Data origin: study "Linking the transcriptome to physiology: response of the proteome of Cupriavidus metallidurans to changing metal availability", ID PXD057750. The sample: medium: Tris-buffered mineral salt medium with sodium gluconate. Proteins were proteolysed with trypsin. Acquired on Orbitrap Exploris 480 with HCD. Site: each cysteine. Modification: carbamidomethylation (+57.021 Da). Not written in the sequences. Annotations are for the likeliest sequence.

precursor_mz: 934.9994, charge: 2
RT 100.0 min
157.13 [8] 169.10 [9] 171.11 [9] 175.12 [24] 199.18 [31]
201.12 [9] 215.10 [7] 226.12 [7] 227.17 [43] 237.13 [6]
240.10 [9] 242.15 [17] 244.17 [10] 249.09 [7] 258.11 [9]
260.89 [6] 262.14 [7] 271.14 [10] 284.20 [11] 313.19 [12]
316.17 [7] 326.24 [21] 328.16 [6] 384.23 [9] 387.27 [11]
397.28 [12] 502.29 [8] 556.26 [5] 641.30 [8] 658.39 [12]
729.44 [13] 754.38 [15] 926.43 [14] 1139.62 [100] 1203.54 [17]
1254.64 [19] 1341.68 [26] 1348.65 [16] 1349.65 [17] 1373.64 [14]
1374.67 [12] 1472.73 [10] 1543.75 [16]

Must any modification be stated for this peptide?
None.

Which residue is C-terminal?
Arginine, written R.

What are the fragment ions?
y(11) 1139.62 | b(2) 227.17 | a(2) 199.18 | y(13) 1341.68 | y(1) 175.12 | b(3) 326.24 | y(12) 1254.64 | y(15) 1543.75 | y(6) 658.39 | b(4) 397.28 | internal IVA 284.20 | y(3) 387.27 | y(14) 1472.73 | internal VA 171.11 | internal PA 169.10 | internal VD 215.10

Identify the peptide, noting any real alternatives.
- LIVAMSDPANQAGVDVIR, secure

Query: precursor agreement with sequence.
With a calculated m/z of 934.9986, the error comes to +0.9 ppm.